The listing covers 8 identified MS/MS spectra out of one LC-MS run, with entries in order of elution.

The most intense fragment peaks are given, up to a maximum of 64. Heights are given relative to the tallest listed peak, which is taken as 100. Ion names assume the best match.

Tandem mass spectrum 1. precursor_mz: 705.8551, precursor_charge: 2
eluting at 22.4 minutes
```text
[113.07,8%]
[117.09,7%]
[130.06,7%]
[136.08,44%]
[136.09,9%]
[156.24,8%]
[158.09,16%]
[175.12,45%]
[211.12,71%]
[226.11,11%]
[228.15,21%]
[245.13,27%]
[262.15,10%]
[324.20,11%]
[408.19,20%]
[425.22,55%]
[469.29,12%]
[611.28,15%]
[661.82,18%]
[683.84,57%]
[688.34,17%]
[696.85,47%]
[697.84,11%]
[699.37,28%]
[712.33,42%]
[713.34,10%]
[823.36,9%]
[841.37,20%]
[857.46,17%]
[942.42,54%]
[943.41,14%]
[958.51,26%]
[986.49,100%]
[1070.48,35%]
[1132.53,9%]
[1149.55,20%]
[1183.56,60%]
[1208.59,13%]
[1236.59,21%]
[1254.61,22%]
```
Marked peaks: 175.12 y1 +R; 262.15 y2 +S; 425.22 y3 +Y; 611.28 y5 +GE; 712.33 y6 +T; 841.37 y7 +E; 942.42 y8 +T; 1070.48 y9 +Q; 1183.56 y10 +L; 228.15 b2 +AR; 469.29 b4 +LQ; 699.37 b6 +TE; 857.46 b8 +TG; 986.49 b9 +E; 1149.55 b10 +Y; 1236.59 b11 +S; 158.09 y1-NH3; 245.13 y2-NH3; 408.19 y3-NH3; 823.36 y7-H2O; 661.82 y11-NH3²⁺; 211.12 b2-NH3; 324.20 b3-NH3; 1132.53 b10-NH3; 1208.59 a11; 696.85 p-H2O²⁺; 136.08 Imm-Y
Interpretation: ARLQTETGEYSR
Posterior probability: 0.99

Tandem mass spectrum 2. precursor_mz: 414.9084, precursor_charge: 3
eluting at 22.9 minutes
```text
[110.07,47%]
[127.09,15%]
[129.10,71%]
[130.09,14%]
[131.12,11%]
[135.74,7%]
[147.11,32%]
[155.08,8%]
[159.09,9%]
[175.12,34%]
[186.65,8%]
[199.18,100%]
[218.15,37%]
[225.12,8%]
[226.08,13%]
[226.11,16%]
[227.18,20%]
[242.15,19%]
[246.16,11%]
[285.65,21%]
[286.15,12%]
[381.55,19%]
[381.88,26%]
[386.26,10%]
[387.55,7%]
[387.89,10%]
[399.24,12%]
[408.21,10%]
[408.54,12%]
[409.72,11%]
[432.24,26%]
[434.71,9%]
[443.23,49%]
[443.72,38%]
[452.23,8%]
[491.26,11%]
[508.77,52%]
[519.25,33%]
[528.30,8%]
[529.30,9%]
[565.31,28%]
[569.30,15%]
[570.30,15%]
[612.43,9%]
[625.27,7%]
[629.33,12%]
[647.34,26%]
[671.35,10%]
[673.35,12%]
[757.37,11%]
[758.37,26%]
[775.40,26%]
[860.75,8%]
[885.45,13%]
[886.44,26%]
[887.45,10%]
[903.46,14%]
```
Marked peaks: 147.11 y1 +K; 218.15 y2 +A; 519.25 y5 +GDE; 647.34 y6 +K; 775.40 y7 +Q; 903.46 y8 +Q; 452.23 y8²⁺; 508.77 y9²⁺ +I; 565.31 y10²⁺ +I; 227.18 b2 +II; 129.10 y1-H2O; 130.09 y1-NH3; 629.33 y6-H2O; 757.37 y7-H2O; 758.37 y7-NH3; 885.45 y8-H2O; 886.44 y8-NH3; 443.23 y8-H2O²⁺; 443.72 y8-NH3²⁺; 199.18 a2; 242.15 int(IQ)
Interpretation: IIIQQKGDEAK
Posterior probability: 0.99
Probably co-isolated: REINGTHWAR (3+), giving 175.12 y1; 246.16 y2; 286.15 b2; 399.24 b3; 432.24 y3; 569.30 y4; 570.30 b5; 671.35 b6

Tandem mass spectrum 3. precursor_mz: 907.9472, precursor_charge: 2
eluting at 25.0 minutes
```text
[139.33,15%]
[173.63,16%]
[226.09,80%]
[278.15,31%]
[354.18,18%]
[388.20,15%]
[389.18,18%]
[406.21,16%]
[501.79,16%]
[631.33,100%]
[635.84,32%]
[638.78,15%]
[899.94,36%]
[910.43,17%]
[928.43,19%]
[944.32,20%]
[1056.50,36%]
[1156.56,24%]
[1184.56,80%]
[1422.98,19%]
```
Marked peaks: 278.15 y2 +MK; 406.21 y3 +Q; 631.33 y6 +PGA; 635.84 y11²⁺; 928.43 b9; 1056.50 b10 +Q; 1184.56 b11 +Q; 388.20 y3-H2O; 389.18 y3-NH3; 910.43 b9-H2O; 1156.56 a11; 354.18 int(QQP)
Interpretation: GATEADNRIQQPGAQMK
Posterior probability: 0.90

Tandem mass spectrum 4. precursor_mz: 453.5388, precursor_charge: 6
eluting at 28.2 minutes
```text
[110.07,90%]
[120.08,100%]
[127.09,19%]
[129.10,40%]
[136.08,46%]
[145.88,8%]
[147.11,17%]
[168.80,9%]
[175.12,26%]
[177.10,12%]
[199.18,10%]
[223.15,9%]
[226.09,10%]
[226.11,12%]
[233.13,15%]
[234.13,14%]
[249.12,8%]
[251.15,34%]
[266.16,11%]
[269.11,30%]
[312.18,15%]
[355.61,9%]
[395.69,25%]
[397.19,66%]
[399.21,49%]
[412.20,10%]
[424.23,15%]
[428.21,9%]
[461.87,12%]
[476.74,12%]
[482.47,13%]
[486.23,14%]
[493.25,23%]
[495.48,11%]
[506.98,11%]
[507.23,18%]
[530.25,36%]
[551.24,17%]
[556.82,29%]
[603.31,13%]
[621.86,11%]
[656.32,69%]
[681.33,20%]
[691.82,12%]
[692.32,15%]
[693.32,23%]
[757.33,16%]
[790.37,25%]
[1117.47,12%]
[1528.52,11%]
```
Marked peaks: 175.12 y1 +R; 312.18 y2 +H; 399.21 y3 +S; 530.25 y4 +M; 693.32 y5 +Y; 790.37 y6 +P; 395.69 y6²⁺; 269.11 b2 +MH; 757.33 b13²⁺; 692.32 b6-H2O; 266.16 int(HK); 110.07 Imm-H; 120.08 Imm-F; 136.08 Imm-Y
Interpretation: MHKPESC(cam)SDGRVEHFEPYMSHR
Posterior probability: 0.90

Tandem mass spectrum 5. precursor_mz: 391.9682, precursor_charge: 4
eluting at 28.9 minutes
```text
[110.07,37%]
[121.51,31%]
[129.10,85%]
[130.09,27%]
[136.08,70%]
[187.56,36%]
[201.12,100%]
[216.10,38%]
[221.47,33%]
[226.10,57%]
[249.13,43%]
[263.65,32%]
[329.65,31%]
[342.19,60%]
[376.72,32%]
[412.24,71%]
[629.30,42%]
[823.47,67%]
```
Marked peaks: 376.72 y6²⁺; 823.47 y7 +A; 412.24 y7²⁺; 342.19 b3 +ARN; 629.30 b6 +ATD; 129.10 y1-H2O; 130.09 y1-NH3; 249.13 b5-NH3²⁺; 216.10 int(SQ); 136.08 Imm-Y
Interpretation: ARNATDIASQVKYK
Posterior probability: 0.90

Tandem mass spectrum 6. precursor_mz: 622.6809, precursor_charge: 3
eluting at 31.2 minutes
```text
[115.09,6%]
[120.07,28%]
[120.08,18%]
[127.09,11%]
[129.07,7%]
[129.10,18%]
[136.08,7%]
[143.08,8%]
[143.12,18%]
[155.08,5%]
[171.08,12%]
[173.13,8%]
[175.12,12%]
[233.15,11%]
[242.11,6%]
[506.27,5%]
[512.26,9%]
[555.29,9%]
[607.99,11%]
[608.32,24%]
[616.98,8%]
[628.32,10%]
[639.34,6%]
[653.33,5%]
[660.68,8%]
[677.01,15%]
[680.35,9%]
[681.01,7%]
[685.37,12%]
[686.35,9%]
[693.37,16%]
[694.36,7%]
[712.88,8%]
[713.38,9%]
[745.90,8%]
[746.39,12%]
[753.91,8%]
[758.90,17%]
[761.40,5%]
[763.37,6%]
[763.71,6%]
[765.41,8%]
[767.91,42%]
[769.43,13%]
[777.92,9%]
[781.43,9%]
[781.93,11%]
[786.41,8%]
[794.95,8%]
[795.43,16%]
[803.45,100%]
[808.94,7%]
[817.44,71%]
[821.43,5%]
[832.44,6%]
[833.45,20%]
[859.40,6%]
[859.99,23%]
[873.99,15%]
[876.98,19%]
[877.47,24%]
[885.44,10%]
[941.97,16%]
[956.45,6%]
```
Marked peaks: 120.07 y1 +T; 233.15 y2 +I; 712.88 y13²⁺; 769.43 y14²⁺ +L; 833.45 y15²⁺ +Q; 876.98 y16²⁺ +S; 767.91 b14²⁺; 817.44 b15²⁺ +V; 873.99 b16²⁺ +I; 758.90 b14-H2O²⁺; 808.94 b15-NH3²⁺; 173.13 a2; 713.38 y13²⁺ M+1; 877.47 y16²⁺ M+1
Interpretation: LSQLHERTGRTGPTVIT
Posterior probability: 0.90

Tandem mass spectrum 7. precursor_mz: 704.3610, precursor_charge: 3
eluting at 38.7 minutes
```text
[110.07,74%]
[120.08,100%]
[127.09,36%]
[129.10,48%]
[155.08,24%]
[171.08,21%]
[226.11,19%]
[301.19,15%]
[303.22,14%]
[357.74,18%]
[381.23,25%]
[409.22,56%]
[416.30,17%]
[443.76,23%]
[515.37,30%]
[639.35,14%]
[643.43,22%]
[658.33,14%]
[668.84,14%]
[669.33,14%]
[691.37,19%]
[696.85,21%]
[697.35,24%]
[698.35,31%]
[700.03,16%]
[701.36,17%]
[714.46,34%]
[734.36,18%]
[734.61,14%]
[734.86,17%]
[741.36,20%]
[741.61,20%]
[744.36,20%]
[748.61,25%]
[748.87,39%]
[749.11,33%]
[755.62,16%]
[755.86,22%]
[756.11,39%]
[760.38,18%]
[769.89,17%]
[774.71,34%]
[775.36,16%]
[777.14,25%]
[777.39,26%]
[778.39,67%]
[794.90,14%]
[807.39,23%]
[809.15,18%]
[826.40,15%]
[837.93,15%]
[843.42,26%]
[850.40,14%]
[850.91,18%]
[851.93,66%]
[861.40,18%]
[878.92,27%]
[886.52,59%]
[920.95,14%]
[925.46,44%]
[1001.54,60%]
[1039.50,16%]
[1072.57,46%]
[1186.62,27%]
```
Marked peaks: 303.22 y2 +RK; 416.30 y3 +L; 515.37 y4 +V; 643.43 y5 +Q; 714.46 y6 +A; 357.74 y6²⁺; 886.52 y8 +GD; 443.76 y8²⁺; 1001.54 y9 +D; 1072.57 y10 +A; 1186.62 y11 +N; 851.93 y16²⁺; 409.22 b4; 778.39 b8; 925.46 b9 +F; 1039.50 b10 +N; 129.10 y1-H2O; 794.90 y15-NH3²⁺; 843.42 y16-NH3²⁺; 760.38 b8-H2O; 110.07 Imm-H; 120.08 Imm-F
Interpretation: GTIHPASNFNADGDAQVLRK
Posterior probability: 0.99

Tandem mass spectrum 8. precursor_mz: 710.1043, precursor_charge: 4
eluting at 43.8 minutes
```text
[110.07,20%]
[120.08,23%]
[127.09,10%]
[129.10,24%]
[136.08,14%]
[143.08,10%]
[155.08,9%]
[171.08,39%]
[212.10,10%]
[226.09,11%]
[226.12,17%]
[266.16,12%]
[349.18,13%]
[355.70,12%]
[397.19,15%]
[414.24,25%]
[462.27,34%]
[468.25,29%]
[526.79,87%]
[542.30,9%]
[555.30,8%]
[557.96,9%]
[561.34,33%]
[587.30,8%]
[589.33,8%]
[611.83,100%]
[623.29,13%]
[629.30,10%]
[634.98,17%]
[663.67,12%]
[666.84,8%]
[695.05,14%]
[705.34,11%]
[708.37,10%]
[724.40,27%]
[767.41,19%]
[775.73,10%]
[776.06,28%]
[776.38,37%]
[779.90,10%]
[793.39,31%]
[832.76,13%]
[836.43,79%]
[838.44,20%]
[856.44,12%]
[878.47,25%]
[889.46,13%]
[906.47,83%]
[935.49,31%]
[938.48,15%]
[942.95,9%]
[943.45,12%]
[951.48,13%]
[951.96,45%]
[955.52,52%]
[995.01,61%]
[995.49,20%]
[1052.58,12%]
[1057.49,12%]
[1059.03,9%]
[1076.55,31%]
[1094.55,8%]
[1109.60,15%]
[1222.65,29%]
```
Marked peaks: 349.18 y3 +SSR; 462.27 y4 +L; 561.34 y5 +V; 724.40 y6 +Y; 838.44 y7 +N; 935.49 y8 +P; 468.25 y8²⁺; 266.16 b2 +HK; 951.96 b17²⁺; 634.98 b17³⁺; 1057.49 b19²⁺ +PN; 705.34 b19³⁺; 942.95 b17-H2O²⁺; 943.45 b17-NH3²⁺; 110.07 Imm-H; 136.08 Imm-Y
Interpretation: HKTDLNHENLKGGDDLDPNYVLSSR
Posterior probability: 0.90

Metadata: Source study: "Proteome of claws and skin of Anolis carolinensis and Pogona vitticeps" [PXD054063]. The study covers Anolis carolinensis and Pogona vitticeps. Sample details: material: back skin. Peptides were produced with trypsin as the protease. The instrument was Orbitrap Exploris 480, and the fragmentation method was HCD.